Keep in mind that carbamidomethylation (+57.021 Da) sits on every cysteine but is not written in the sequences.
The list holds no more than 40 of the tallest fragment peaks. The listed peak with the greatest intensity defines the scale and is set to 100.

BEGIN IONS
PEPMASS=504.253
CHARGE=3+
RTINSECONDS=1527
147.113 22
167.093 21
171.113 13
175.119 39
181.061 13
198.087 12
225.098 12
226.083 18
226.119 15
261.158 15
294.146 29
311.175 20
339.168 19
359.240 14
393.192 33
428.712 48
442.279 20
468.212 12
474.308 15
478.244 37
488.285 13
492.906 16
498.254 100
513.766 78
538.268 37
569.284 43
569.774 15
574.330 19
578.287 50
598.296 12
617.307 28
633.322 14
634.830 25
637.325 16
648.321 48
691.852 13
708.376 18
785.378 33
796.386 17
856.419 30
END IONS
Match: QNLEAVAHCVQNK (99%)
Mods: only the fixed ones | Formula: C62H103N21O21S | Calculated monoisotopic mass: 1509.7358 Da | Order not shown by the fragments: V10-Q11
Ion assignments: y1 = 147.113; internal AV = 171.113; b2-H2O = 225.098; b2-NH3 = 226.083; y2 = 261.158; b3-NH3 = 339.168; y6 2+ = 393.192; y7 2+ = 428.712; b4-NH3 = 468.212; y8 2+ = 478.244; y4 = 488.285; precursor-H2O 3+ = 498.254; y9 2+ = 513.766; b5-H2O = 538.268; y10-H2O 2+ = 569.284; y10-NH3 2+ = 569.774; y10 2+ = 578.287; y11 2+ = 634.830; b6-H2O = 637.325; y5 = 648.321; y12 2+ = 691.852; b7-H2O = 708.376; y6 = 785.378; y7 = 856.419

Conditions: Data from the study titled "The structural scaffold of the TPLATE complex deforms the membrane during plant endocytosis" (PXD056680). Sample source (organism): Arabidopsis thaliana. The protein sample was treated with trypsin for digestion.